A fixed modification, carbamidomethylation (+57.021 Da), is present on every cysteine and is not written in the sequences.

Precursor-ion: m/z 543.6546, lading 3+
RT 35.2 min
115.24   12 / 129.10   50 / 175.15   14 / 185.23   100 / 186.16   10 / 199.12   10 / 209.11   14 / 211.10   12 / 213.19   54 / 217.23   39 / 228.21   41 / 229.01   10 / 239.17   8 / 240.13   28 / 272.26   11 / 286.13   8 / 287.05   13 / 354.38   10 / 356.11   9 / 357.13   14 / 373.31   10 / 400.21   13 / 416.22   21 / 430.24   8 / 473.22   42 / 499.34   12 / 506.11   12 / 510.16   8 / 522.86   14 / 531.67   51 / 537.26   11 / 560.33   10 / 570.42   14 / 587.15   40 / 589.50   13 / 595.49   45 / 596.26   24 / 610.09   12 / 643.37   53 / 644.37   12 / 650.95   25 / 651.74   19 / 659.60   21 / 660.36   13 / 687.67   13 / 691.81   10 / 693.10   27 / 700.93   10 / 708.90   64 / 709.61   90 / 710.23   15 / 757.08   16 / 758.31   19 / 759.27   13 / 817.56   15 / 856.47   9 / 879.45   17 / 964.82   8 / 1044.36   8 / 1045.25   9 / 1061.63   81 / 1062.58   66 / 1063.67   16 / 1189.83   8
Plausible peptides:
* LVVQKPFSQADLKR | 99%
PTMs: none
Molecular formula: C74H125N21O20
Calculated mass: 1627.9410 Da
Precursor error: +0.6 ppm
Intensity explained: 40%
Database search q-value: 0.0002
Protein's organism: Methylorubrum extorquens
Fragment ions:
y1	175.15
a2	185.23
b2	213.19
y2-NH3	286.13
y3	416.22
y12 3+	473.22
y9 2+	531.67
y10 2+	595.49
y11 2+	659.60
y12 2+	708.90
y7	817.56
y8	964.82
y9	1061.63
y9 isotope	1062.58
y10	1189.83

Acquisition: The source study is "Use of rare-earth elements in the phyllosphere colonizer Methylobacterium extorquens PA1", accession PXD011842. Species of origin: Methylorubrum extorquens PA1. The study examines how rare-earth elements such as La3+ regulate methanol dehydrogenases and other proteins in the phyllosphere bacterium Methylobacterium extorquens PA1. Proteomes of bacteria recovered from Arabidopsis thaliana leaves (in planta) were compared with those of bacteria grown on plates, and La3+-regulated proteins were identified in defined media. The sample: strain: PA1; material: bacterial cells. Enzymatic digestion was performed using trypsin. How were the spectra acquired? On Orbitrap Fusion, using HCD. Fragment tolerance: 0.5 m/z.